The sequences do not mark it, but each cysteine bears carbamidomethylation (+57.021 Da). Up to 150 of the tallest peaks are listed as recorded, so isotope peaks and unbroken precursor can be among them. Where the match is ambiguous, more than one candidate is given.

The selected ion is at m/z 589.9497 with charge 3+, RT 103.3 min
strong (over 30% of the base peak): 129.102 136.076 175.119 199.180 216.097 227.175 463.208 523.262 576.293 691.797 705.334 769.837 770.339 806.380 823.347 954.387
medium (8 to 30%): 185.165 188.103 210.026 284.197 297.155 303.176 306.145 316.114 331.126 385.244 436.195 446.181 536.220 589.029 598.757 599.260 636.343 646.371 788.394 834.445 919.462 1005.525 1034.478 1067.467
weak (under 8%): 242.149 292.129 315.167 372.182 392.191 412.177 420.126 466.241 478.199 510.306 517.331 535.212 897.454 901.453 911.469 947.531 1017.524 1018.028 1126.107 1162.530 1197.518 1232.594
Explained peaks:
ion	m/z
y1 +R	175.119
y2 +Q	303.176
y3 +C	463.208
y4 +I	576.293
y5 +E	705.334
y6 +T	806.380
y7 +L	919.462
y8 +D	1034.478
y10 +GA	1162.530
b2 +NT	216.097
b3 +V	315.167
b4 +G	372.182
y3-NH3	446.181
y7-H2O	901.453
b3-H2O	297.155
a2	188.103
internal-GFS	292.129
internal-SGAD	331.126
Sequences that fit:
- NTVGFSGADLTEICQR (0.99)
PTMs: only the fixed ones
Error: +0.9 ppm
Matched intensity: 39%
Backbone bonds with an ion: 12 of 15
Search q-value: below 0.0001
Observed mass: 1766.827 Da

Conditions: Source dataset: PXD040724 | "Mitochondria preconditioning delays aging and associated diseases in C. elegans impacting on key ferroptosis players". This sample is of Caenorhabditis elegans origin. Recorded for this sample: material: whole worms; extract: tryptic digest of worm lysate. Digestion of the proteins employed trypsin. The peptides were measured on Q Exactive.